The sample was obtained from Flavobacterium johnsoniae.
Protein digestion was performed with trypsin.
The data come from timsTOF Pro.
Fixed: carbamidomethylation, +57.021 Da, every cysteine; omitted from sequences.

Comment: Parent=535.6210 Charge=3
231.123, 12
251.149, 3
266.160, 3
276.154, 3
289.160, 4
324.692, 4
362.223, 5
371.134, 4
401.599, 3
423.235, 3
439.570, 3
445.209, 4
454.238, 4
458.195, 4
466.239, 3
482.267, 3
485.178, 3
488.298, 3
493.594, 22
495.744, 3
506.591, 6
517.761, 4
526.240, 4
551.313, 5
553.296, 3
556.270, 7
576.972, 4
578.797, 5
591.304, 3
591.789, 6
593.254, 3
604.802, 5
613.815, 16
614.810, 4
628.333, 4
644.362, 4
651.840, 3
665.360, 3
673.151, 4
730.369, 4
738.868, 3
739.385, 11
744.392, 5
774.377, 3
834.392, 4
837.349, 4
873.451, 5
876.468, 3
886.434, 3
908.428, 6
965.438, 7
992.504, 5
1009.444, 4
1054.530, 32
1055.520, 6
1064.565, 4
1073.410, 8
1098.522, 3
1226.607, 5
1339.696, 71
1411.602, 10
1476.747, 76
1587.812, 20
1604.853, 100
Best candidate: KHLATPAERNPNEK (prob. 99%)
Formula: C68H113N23O22
Monoisotopic mass: 1603.8431 Da
Mass error: -1.2 ppm
Bond coverage: 7 of 13
Organism: Flavobacterium johnsoniae
Interpreted peaks: 251.149 internal HL; 266.160 b2; 276.154 y2; 324.692 b6^2; 362.223 b3-17; 423.235 internal HLAT; 454.238 internal PAER; 604.802 y11-18^2; 613.815 y11^2; 665.360 b12^2; 730.369 y13-17^2; 738.868 y13^2; 739.385 y6-18; 886.434 y7; 1054.530 y9; 1226.607 y11; 1339.696 y12; 1476.747 y13; 1604.853 precursor